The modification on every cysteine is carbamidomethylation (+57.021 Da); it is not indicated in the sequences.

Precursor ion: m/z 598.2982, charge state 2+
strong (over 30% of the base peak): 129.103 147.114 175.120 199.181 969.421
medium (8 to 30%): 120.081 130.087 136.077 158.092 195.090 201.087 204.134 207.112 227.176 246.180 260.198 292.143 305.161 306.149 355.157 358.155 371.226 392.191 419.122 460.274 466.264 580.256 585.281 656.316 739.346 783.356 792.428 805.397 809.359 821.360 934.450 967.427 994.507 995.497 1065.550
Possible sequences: {"LIGESN[+0.9840]DYVGK": 0.95}
Calculated monoisotopic mass: 1194.5768 Da
Intensity explained: 44%
Order taken from the database: G3-E4, S5-D7, Y8-V9
Peak identities:
m/z 147.114: y1
m/z 204.134: y2
m/z 466.264: y4
m/z 783.356: y7
m/z 969.421: y9
m/z 227.176: b2
m/z 129.103: y1-H2O
m/z 130.087: y1-NH3
m/z 199.181: a2
m/z 136.077: immonium Y

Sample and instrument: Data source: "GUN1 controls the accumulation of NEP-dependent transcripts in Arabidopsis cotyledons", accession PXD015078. Species: Arabidopsis thaliana. Sample details: strain: Col-0; genotype: wild type; material: seedlings (cotyledons); treatment: none (no lincomycin); time: 6 days after sowing; extract: soluble protein fraction. Proteolysis: trypsin. The instrument in this experiment was Q Exactive.